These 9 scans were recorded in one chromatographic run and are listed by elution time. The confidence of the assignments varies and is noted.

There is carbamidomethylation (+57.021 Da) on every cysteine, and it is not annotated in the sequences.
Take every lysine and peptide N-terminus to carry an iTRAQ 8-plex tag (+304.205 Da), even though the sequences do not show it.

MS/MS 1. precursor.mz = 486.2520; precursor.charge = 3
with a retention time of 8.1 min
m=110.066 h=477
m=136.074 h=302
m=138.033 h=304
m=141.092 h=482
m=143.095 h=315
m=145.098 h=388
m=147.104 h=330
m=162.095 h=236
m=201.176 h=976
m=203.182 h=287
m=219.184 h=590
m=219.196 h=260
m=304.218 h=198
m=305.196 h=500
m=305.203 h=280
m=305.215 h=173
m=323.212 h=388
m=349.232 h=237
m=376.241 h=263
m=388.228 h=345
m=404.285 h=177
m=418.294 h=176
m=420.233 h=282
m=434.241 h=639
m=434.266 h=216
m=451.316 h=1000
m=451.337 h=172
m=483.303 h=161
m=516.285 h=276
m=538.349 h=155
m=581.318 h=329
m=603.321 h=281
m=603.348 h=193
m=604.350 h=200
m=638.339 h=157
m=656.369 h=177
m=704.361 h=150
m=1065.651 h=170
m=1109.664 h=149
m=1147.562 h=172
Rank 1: EFGN[Deamidated]TSQVNR
Estimated confidence: possible
Runners-up: EFGNTSQVNR isolated at M+1 - unlikely
Either deamidation, or the instrument picked a heavier isotope.
Peaks accounted for, assuming the first: 388.228 y3+, 581.318 b2+, 603.321 y5+, 516.285 y4+, 638.339 b3+, 704.361 y6+

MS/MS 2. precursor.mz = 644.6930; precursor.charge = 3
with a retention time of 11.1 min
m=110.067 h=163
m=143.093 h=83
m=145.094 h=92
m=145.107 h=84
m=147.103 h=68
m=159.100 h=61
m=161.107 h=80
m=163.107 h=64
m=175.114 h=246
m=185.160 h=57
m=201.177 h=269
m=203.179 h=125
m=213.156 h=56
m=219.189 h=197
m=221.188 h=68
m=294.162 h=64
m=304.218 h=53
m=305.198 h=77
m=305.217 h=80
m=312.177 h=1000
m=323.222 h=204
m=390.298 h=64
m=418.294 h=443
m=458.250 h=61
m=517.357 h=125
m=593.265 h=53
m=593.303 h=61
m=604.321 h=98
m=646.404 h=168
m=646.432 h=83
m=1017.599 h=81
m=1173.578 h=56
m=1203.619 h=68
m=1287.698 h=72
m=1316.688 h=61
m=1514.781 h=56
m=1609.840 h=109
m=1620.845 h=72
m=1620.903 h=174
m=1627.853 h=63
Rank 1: LVEISYYNMARIR
Estimated confidence: possible
Peaks accounted for: 418.294 b1+, 646.404 b3+, 517.357 b2+, 390.298 a1+, 1173.578 y9+, 1514.781 y12+

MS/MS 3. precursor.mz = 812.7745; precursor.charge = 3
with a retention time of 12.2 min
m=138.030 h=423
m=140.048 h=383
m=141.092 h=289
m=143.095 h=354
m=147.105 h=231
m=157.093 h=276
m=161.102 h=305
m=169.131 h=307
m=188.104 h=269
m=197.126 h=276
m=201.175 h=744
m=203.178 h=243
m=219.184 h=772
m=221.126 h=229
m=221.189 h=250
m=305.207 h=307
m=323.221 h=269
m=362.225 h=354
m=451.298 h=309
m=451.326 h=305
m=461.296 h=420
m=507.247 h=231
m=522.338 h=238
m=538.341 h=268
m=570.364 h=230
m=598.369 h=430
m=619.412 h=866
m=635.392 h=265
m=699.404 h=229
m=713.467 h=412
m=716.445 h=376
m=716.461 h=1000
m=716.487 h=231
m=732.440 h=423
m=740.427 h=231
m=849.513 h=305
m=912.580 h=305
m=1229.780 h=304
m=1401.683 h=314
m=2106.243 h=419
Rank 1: unidentified

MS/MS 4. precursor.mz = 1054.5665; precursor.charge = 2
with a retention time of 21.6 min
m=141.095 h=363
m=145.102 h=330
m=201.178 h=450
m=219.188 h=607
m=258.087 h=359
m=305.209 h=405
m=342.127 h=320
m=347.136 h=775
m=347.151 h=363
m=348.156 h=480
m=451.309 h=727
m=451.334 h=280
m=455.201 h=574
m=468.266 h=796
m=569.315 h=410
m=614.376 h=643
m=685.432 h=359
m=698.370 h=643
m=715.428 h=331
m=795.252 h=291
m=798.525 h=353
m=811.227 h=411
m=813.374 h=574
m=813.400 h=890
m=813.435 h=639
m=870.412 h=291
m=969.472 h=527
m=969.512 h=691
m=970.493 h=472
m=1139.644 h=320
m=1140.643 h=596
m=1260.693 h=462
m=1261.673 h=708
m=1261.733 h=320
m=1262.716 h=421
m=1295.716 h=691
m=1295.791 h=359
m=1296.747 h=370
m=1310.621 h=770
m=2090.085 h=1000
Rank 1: YTEN[Deamidated]GVPEDLAYK
Estimated confidence: confident
Mods: deamidation on N4
Molecular formula: C81[13C]14H146N20[15N]2O31
Cleavages seen: 9 of 12
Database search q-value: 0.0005
Peaks accounted for: 813.400 b4+, 1310.621 b9+, 451.309 y1+, 1295.716 y9+, 614.376 y2+, 698.370 b3+, 969.472 b6+, 569.315 b2+, 685.432 y3+, 342.127 internal PED, 1139.644 y7+, 870.412 b5+

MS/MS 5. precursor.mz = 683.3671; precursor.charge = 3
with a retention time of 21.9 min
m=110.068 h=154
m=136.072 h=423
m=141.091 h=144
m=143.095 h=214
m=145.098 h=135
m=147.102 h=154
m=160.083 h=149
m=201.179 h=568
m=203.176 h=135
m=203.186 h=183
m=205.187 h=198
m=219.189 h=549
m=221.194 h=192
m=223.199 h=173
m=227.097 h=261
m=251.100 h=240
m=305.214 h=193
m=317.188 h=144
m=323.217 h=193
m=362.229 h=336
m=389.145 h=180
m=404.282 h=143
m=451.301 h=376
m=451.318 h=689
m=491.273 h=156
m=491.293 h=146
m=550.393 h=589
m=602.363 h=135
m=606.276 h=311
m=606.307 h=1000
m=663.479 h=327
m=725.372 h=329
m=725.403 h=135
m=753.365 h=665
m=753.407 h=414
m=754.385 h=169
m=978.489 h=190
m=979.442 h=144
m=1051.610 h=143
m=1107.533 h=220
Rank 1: GEDFPEQNYIVK isolated at M+1
Estimated confidence: likely
Runners-up: GEDFPEQN[Deamidated]YIVK - unlikely
Either deamidation, or the instrument picked a heavier isotope.
Peaks accounted for, assuming the first: 606.307 b3+, 451.318 y1+, 753.365 b4+, 550.393 y2+, 362.229 b1+, 663.479 y3+, 1107.533 b7+, 305.214 intact tag, 491.273 b2+, 1051.610 y6-NH3+

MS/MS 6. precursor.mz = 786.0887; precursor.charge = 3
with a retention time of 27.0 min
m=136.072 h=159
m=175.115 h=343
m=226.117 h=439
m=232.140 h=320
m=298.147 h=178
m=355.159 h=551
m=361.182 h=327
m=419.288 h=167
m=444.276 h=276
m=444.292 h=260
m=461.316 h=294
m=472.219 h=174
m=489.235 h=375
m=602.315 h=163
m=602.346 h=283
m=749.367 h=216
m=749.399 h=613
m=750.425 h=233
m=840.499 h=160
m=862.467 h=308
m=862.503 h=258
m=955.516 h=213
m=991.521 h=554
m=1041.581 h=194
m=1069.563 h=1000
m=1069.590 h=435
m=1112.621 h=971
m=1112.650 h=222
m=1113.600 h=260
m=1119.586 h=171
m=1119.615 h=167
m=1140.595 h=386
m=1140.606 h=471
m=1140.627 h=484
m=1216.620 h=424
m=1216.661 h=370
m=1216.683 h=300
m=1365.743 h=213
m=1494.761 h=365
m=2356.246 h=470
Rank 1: RPFYSNAPQEIFIQQ[Deamidated]GR
Estimated confidence: confident
Mods: deamidation on Q15
Molecular formula: C100[13C]7H162N29[15N]O30
Cleavages seen: 12 of 16
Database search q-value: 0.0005
Peaks accounted for: 1069.563 b6+, 749.399 y6+, 991.521 y8+, 355.159 internal PQE, 1140.606 b7+, 226.117 internal PQ, 1216.620 y10+, 489.235 y4+, 1494.761 b10+, 361.182 y3+, 232.140 y2+, 862.467 y7+, 461.316 b1+, 955.516 b5+, 1365.743 b9+, 1041.581 a6+, 472.219 y4-NH3+, 1119.586 y9+, 602.315 y5+

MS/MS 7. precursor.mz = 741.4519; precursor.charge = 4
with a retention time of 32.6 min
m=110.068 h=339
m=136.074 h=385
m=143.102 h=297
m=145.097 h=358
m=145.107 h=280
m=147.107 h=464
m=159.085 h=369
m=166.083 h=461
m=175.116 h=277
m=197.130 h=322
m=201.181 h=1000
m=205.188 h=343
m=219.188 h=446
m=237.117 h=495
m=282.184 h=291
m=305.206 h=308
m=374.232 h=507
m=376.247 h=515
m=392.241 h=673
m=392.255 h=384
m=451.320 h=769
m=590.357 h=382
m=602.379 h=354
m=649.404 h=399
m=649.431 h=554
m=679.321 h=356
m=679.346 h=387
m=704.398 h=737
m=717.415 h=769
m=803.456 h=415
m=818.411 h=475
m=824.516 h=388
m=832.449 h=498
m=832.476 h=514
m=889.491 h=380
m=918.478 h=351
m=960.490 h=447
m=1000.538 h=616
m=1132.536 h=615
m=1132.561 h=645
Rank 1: AVN[Deamidated]NVNTIIAPALIGKDPTK
Estimated confidence: likely
Runners-up: AVNN[Deamidated]VNTIIAPALIGKDPTK - unlikely
The doubt is over which residue is modified.
Peaks accounted for, assuming the first: 451.320 y1+, 704.398 b4+, 1000.538 b7-H2O+, 649.431 y3+, 376.247 b1+, 803.456 b5+, 824.516 y10++, 590.357 y5-NH3++, 282.184 internal IAP

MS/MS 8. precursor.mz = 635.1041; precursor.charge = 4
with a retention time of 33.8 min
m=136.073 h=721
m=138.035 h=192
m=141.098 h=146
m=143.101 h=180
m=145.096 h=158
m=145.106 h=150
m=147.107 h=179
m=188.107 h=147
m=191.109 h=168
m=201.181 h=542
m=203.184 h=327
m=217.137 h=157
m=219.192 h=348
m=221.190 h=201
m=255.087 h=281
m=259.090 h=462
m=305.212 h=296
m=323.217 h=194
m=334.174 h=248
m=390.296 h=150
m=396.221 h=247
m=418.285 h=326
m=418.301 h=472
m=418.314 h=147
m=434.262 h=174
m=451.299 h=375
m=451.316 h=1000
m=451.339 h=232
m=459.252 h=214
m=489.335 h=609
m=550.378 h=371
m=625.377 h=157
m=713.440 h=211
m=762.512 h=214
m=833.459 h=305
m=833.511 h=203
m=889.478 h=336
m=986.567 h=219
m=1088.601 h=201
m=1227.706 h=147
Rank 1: IATN[Deamidated]QPGLQFYTANYVK
Estimated confidence: possible
Runners-up: IATNQ[Deamidated]PGLQFYTANYVK - unlikely
The doubt is over which residue is modified.
Peaks accounted for, assuming the first: 451.316 y1+, 136.073 imm. Y, 489.335 b2+, 418.301 b1+, 550.378 y2+, 833.459 b5+, 305.212 intact tag, 396.221 internal QPGL, 713.440 y3+, 390.296 a1+

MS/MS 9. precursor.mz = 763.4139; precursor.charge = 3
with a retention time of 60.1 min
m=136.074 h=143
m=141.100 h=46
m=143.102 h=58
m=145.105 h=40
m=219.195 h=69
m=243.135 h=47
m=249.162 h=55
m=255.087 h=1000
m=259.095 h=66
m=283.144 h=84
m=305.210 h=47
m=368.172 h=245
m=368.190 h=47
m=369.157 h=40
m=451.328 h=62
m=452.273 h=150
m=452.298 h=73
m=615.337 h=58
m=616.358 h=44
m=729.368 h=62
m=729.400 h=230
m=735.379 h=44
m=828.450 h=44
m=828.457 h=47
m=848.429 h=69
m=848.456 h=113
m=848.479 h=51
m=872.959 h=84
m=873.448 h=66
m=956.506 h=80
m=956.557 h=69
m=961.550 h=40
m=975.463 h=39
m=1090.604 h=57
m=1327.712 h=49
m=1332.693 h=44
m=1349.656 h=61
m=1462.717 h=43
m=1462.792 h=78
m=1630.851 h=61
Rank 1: FYNVQIEELPANVAELL, carrying a sodium ion in place of a proton (+21.982 Da) at an undetermined site
Estimated confidence: possible
Peaks accounted for: 729.400 b3+, 452.273 b1+, 136.074 imm. Y, 956.506 b5+, 1630.851 b11+, 1349.656 b8+, 615.337 b2+, 305.210 intact tag, 828.457 b4+, 1332.693 y12+, 1462.717 b9+

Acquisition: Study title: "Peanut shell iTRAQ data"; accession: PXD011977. The material is from Arachis hypogaea. Conditions of this sample: run type: fraction series; material: shell; extract: high-pH reversed-phase peptide fraction; itraq channels: mixed treatment conditions. The enzyme used for digestion was trypsin. Tandem mass spectra were obtained on TripleTOF 5600.